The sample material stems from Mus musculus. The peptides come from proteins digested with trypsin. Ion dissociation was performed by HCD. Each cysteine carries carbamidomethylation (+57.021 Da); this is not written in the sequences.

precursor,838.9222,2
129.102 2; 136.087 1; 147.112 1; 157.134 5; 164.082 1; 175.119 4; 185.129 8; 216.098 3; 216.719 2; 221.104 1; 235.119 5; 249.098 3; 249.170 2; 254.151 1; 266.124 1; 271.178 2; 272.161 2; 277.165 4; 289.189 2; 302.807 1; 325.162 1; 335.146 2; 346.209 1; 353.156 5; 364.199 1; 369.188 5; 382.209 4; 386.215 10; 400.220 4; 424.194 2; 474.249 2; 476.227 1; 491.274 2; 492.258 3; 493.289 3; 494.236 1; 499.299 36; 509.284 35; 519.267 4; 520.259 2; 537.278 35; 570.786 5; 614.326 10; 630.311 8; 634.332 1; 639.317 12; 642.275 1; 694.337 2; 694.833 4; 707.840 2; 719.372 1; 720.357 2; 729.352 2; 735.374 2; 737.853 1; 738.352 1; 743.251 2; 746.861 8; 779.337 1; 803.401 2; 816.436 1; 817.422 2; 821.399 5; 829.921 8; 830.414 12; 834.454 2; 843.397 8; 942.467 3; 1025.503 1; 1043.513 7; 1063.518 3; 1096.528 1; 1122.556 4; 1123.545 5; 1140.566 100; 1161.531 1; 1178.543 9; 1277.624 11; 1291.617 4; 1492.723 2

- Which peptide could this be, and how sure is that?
  ALSQHPTVNDDLPNR - confident, 99%

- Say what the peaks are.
  175.119 y1 | 386.215 y3 | 499.299 y4 | 614.326 y5 | 729.352 y6 | 843.397 y7 | 942.467 y8 | 1043.513 y9 | 1140.566 y10 | 570.786 y10^2+ | 1277.624 y11 | 639.317 y11^2+ | 1492.723 y13 | 746.861 y13^2+ | 803.401 y14^2+ | 185.129 b2 | 272.161 b3 | 400.220 b4 | 537.278 b5 | 634.332 b6 | 735.374 b7 | 834.454 b8 | 1063.518 b10 | 1178.543 b11 | 369.188 y3-17 | 1025.503 y9-18 | 1122.556 y10-18 | 1123.545 y10-17 | 630.311 y11-18^2+ | 694.337 y12-18^2+ | 737.853 y13-18^2+ | 738.352 y13-17^2+ | 254.151 b3-18 | 382.209 b4-18 | 519.267 b5-18 | 816.436 b8-18 | 817.422 b8-17 | 157.134 a2 | 509.284 a5 | 829.921 parent-18^2+ | 830.414 parent-17^2+ | 216.098 int(SQ) | 235.119 int(HP) | 266.124 int(QH) | 335.146 int(SQH-18) | 353.156 int(SQH) | 642.275 int(PTVNDD)

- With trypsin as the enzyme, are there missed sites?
  Zero.

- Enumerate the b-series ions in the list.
  b2, b3, b4, b5, b6, b7, b8, b10 and b11.

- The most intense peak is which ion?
  m/z: 1140.566 | Ion: y10 | Description: the last 10 residues (PTVNDDLPNR), charge 1+